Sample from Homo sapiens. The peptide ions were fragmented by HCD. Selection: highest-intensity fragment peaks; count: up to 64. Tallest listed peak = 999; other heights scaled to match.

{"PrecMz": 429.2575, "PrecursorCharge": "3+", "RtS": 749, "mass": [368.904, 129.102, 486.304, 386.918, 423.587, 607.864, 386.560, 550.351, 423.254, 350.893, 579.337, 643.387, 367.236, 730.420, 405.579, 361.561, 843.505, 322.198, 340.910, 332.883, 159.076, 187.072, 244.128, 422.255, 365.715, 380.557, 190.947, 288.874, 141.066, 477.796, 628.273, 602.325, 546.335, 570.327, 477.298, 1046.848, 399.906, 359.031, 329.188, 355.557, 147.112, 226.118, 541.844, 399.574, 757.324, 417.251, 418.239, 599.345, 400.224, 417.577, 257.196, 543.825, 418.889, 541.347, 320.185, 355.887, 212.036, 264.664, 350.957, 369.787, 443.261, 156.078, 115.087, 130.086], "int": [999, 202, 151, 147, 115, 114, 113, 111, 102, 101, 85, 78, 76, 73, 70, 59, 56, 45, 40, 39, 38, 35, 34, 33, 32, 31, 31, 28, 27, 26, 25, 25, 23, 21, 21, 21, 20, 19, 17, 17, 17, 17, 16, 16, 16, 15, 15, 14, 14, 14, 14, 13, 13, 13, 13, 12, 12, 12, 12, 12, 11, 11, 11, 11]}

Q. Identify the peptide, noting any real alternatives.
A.
- ADKKISPKRDK (99%)

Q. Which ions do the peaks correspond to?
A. y1-H2O at 129.102 | y1-NH3 at 130.086 | y1 at 147.112 | a2 at 159.076 | b2 at 187.072 | y2-H2O at 244.128 | y4-H2O++ at 264.664 | y6++ at 365.715 | y9+++ at 367.236 | y10+++ at 405.579 | y3 at 418.239 | y7++ at 422.255 | prec-H2O+++ at 423.254 | prec-NH3+++ at 423.587 | b4 at 443.261 | y8-H2O++ at 477.298 | y8++ at 486.304 | y9-H2O++ at 541.347 | y9-H2O++ isotope at 541.844 | y4 at 546.335 | y9++ at 550.351 | b10++ at 570.327 | y10-NH3++ at 599.345 | y10++ at 607.864 | prec++ at 643.387 | y6 at 730.420 | y7 at 843.505